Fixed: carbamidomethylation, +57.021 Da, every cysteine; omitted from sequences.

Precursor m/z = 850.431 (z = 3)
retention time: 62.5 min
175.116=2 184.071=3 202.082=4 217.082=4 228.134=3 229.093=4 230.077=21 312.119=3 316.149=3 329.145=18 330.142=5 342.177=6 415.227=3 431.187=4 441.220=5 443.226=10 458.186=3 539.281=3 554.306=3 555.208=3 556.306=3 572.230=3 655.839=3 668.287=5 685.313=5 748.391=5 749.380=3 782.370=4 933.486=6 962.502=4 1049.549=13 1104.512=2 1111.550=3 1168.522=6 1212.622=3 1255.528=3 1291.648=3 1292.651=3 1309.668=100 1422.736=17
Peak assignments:
* 175.116 = y1 +R
* 441.220 = y3 +HE
* 554.306 = y4 +I
* 748.391 = y6 +GH
* 962.502 = y8 +LT
* 1049.549 = y9 +S
* 1212.622 = y10 +Y
* 1309.668 = y11 +P
* 1422.736 = y12 +I
* 230.077 = b2 +ND
* 329.145 = b3 +V
* 458.186 = b4 +E
* 572.230 = b5 +N
* 685.313 = b6 +L
* 1291.648 = y11-H2O
* 1292.651 = y11-NH3
* 312.119 = b3-NH3
* 555.208 = b5-NH3
* 668.287 = b6-NH3
* 202.082 = a2
* 228.134 = internal NL
* 229.093 = internal NN
* 330.142 = internal TNN
* 342.177 = internal NNI
* 443.226 = internal NLTN
Sequence: NDVENLTNNIIPYSLTGHIHER - high
Modifications: none
Monoisotopic mass: 2548.2670 Da
Share of listed intensity explained: 83%
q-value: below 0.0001
Order taken from the database: N1-D2, T7-I10, L15-T16, G17-H18, H20-E21

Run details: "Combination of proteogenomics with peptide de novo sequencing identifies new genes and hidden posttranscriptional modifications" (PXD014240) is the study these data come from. The sample under study is from Sordaria macrospora. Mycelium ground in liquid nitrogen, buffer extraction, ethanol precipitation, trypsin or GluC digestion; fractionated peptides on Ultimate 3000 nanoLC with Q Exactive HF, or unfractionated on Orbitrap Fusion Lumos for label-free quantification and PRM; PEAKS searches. Sample conditions: strain: R19027 (wild type); genotype: wild type; genome: PRJNA391581; material: mycelium; time: 7 days; medium: BMM liquid medium; method: trypsin digestion, pH 8. The digesting enzyme was trypsin.